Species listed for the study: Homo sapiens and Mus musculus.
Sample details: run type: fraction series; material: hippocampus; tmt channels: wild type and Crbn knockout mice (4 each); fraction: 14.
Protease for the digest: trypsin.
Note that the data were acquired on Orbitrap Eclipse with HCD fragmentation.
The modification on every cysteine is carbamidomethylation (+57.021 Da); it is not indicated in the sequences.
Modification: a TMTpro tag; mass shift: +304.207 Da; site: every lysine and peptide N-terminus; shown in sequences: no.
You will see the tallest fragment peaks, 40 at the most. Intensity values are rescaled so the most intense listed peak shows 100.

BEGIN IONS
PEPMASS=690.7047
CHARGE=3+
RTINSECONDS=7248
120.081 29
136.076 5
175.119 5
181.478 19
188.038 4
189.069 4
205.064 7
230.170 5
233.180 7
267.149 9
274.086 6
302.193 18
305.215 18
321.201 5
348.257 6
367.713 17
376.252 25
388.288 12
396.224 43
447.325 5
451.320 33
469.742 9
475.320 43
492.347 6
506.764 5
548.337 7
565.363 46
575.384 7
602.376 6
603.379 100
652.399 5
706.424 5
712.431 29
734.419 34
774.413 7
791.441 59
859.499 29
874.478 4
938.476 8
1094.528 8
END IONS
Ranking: {"AVQMGM[+15.9949]SSVFFNK": 0.99}
Modified residues: oxidation on M6
Elemental formula: C80[13C]14H150N18[15N]4O25S2
Monoisotopic mass: 2069.0935 Da
Explained intensity: 73%
Bonds covered: 10 of 12
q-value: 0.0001
Order taken from the database: S7-V9
Marked peaks: {"451.320": "y1 +K", "565.363": "y2 +N", "712.431": "y3 +F", "859.499": "y4 +F", "376.252": "b1 +A", "475.320": "b2 +V", "603.379": "b3 +Q", "734.419": "b4 +M", "791.441": "b5 +G", "938.476": "b6 +M[+15.9949]", "548.337": "y2-NH3", "774.413": "b5-NH3", "874.478": "b6-CH4SO", "1094.528": "b8-H2O", "348.257": "a1", "447.325": "a2", "575.384": "a3", "706.424": "a4", "189.069": "int. MG", "205.064": "int. GM[+15.9949]", "120.081": "Imm-F", "305.215": "cleaved tag"}